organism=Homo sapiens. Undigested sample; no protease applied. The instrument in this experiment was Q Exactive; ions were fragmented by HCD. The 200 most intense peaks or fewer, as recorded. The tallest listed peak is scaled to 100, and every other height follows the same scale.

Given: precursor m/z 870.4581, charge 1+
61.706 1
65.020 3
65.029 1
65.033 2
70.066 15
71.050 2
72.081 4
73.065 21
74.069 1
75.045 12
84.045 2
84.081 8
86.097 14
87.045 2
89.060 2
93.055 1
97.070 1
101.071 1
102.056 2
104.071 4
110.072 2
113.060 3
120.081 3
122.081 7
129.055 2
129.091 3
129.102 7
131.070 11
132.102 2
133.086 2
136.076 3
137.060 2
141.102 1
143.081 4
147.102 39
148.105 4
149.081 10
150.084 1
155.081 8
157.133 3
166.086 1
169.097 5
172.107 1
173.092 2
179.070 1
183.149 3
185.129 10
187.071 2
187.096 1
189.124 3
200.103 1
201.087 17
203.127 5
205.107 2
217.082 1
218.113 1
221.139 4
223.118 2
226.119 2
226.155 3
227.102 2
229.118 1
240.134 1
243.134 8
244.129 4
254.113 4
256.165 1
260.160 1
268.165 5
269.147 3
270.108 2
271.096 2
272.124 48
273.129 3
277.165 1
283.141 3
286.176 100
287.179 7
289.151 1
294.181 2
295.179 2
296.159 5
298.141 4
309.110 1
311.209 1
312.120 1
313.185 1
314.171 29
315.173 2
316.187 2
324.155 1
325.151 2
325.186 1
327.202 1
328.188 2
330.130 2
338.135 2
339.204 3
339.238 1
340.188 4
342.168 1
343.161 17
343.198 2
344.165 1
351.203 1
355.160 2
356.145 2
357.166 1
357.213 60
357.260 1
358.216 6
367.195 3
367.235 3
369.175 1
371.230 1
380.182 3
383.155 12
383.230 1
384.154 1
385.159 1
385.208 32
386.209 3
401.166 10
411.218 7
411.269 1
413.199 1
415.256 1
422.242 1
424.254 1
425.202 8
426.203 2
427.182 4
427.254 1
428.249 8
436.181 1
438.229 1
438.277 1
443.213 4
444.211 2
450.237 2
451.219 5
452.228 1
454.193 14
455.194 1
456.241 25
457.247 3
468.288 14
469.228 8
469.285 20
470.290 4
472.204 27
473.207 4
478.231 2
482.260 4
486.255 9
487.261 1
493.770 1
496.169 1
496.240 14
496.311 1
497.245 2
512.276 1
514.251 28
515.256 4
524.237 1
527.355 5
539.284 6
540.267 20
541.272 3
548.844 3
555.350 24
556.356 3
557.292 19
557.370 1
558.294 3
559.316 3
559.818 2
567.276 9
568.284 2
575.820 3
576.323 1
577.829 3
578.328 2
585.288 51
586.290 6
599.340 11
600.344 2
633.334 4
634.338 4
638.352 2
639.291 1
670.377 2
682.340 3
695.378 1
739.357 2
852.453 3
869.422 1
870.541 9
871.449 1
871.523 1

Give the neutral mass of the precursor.
It comes to 869.451 Da, via (m/z − 1.00728) × 1.

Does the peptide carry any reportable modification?
The answer is no.

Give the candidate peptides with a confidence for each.
ALEEAAGPL
Match probability: 0.90

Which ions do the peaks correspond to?
132.102 (y1 +L) | 286.176 (y3 +GP) | 357.213 (y4 +A) | 428.249 (y5 +A) | 557.292 (y6 +E) | 185.129 (b2 +AL) | 314.171 (b3 +E) | 443.213 (b4 +E) | 514.251 (b5 +A) | 585.288 (b6 +A) | 739.357 (b8 +GP) | 268.165 (y3-H2O) | 339.204 (y4-H2O) | 539.284 (y6-H2O) | 425.202 (b4-H2O) | 496.240 (b5-H2O) | 567.276 (b6-H2O) | 157.133 (a2) | 486.255 (a5) | 852.453 (parent-H2O) | 200.103 (AAG internal) | 226.119 (AGP internal) | 254.113 (EAA-H2O internal) | 272.124 (EAA internal) | 312.120 (EEA-H2O internal) | 330.130 (EEA internal) | 401.166 (EEAA internal) | 70.066 (P immonium) | 84.045 (E-H2O immonium) | 86.097 (L/I immonium) | 102.056 (E immonium) | 273.129 (EAA internal 13C) | 287.179 (y3 13C) | 315.173 (b3 13C) | 358.216 (y4 13C) | 426.203 (b4-H2O 13C) | 487.261 (a5 13C) | 497.245 (b5-H2O 13C) | 515.256 (b5 13C) | 558.294 (y6 13C) | 568.284 (b6-H2O 13C) | 586.290 (b6 13C)

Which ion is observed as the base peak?
Peak m/z 286.176 -> y3: the last 3 residues (GPL), charge 1+.

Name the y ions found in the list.
y1, y3, y4, y5 and y6.

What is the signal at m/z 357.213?
For m/z 357.213, the assignment is y4: the last 4 residues (AGPL), charge 1+.

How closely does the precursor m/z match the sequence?
The calculated m/z equals 870.4567; accordingly, the error equals +1.6 ppm.